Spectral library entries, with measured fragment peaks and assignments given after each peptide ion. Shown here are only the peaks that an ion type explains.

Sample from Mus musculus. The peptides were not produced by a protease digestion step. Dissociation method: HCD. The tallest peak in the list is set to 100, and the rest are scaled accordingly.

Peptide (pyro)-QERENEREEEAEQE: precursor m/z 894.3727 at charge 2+
101.0715 14 imm(Q)
102.0554 35 imm(E)
148.0604 19 y1
201.0871 16 internal-EA
241.0818 23 b2
258.1086 38 y2-H2O
259.0926 38 y2-NH3
276.1190 28 y2
397.1839 13 b3
526.2258 16 b4
527.7314 19 b8++
592.2523 46 b9++
656.7740 69 b10++
692.2935 12 b11++
756.8133 100 b12++
769.3122 26 b6
774.3303 28 y12++
820.8424 51 b13++
829.8478 75 y13-H2O++
885.3633 40 precursor-H2O++
885.8584 93 precursor-NH3++
1019.4282 28 y8
1037.4263 14 b8-NH3
1166.4714 23 b9-NH3
1262.5122 15 y10
1295.5111 32 b10-NH3
1366.5502 31 b11-NH3
1495.5929 29 b12-NH3
Match probability: 99%